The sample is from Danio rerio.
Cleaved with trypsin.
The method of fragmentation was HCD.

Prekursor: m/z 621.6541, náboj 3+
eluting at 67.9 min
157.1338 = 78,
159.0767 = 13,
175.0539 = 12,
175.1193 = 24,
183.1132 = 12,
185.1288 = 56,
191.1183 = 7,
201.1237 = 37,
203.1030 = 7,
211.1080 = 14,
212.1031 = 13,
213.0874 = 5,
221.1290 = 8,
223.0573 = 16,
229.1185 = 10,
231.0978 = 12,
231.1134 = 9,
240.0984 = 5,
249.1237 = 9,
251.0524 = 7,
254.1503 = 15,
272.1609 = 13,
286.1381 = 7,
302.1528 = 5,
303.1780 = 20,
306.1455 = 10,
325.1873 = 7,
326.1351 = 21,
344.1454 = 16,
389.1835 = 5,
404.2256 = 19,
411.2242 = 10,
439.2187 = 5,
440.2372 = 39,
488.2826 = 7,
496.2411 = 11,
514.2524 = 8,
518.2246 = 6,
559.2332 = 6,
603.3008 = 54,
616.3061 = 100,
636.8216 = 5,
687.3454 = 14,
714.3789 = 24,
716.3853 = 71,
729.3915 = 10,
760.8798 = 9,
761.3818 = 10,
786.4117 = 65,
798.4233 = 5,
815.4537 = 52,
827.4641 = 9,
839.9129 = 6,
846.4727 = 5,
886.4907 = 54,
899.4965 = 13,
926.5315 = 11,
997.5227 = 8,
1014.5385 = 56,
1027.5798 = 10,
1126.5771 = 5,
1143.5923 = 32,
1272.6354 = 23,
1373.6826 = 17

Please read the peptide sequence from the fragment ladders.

A precursor at m/z 621.6541 with charge 3+ means a neutral mass of 1861.940 Da.

For the y series, read from the C-terminus and start from water plus a proton (19.018):
y1 175.1193: +156.1015 = R
y2 303.1780: +128.0587 = Q
y3 440.2372: +137.0592 = H
y4 603.3008: +163.0636 = Y
y5 716.3853: +113.0845 = L/I
y6 815.4537: +99.0684 = V
y7 886.4907: +71.0370 = A
y9 1143.5923: +257.1016 = a gap (could be A + W, or E + Q, in either order)
y10 1272.6354: +129.0431 = E
y11 1373.6826: +101.0472 = T
Gap from the last y ion to MH+: 489.27 = unidentified residues

Take a proton (1.007) as the start and read the b series from the N-terminus:
b2 185.1288: +184.1215 = a gap (could be A + L/I, in either order)
b3 272.1609: +87.0321 = S

Between the cleavages of b 272.1609 and y 1373.6826, by the precursor mass: 218.11 = a gap (could be A + F, in either order)

Partial sequence: {184.1215}S{218.11}TE{257.1016}AVLYHQR. Leu and Ile weigh the same, so both are written L.

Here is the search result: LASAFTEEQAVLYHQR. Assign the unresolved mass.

Gap 184.1215 -> LA (184.121)
Gap 218.11 -> AF (218.106)
Gap 257.1016 -> EQ (257.101)
Whole peptide: calculated 1861.932 Da, measured 1861.940.

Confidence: confident
Peak identities: 157.1338 a2+; 716.3853 y5+; 185.1288 b2+; 886.4907 y7+; 603.3008 y4+; 815.4537 y6+; 440.2372 y3+; 1143.5923 y9+; 175.1193 y1+; 1272.6354 y10+; 303.1780 y2+; 1373.6826 y11+; 254.1503 b3-H2O+; 687.3454 y11++; 159.0767 AS internal; 272.1609 b3+; 231.0978 TE internal; 761.3818 y12++ M+1; 306.1455 SAF internal; 249.1237 FT internal; 760.8798 y12++; 231.1134 FT-H2O internal; 997.5227 y8-NH3+; 221.1290 FT-CO internal; 203.1030 TE-CO internal; 325.1873 b4-H2O+; 839.9129 y14++; 213.0874 TE-H2O internal; 798.4233 y6-NH3+; 302.1528 y4++; 636.8216 y10++